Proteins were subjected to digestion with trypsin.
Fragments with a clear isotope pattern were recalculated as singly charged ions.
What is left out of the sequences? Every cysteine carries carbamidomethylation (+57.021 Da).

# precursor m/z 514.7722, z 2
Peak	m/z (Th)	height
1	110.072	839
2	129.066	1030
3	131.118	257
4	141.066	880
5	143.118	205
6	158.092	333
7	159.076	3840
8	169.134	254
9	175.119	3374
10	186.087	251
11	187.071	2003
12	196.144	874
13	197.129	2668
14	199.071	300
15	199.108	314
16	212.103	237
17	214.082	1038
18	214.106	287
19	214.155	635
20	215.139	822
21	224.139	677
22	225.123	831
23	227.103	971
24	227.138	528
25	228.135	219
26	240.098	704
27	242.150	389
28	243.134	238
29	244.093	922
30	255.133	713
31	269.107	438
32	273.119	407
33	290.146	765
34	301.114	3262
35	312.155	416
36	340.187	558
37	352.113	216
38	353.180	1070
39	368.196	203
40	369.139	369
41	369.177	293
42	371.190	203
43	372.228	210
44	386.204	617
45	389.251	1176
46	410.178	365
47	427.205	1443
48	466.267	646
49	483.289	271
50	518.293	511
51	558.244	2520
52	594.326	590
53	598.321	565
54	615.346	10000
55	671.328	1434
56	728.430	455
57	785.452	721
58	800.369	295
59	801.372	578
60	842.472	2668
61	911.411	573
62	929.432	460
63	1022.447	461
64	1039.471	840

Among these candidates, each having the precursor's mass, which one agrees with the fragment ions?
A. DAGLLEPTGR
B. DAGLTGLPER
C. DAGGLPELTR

Answer: C
The counts of b and y ions that match are 5 for A, 5 for B and 10 for C.

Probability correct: 0.99
Peak labels: int. AG (129.07), y1-NH3 (158.09), a2 (159.08), y1 (175.12), int. AGG (186.09), b2 (187.07), int. LT-H2O (197.13), int. PE-CO (199.11), int. LT (215.14), int. EL-H2O (225.12), int. PE (227.10), int. GGL (228.14), int. EL (243.13), b3 (244.09), a4 (273.12), b4 (301.11), int. LPE (340.19), y3-NH3 (372.23), y3 (389.25), y4 (518.29), y5-NH3 (598.32), y5 (615.35), y6 (728.43), y7 (785.45), y8 (842.47)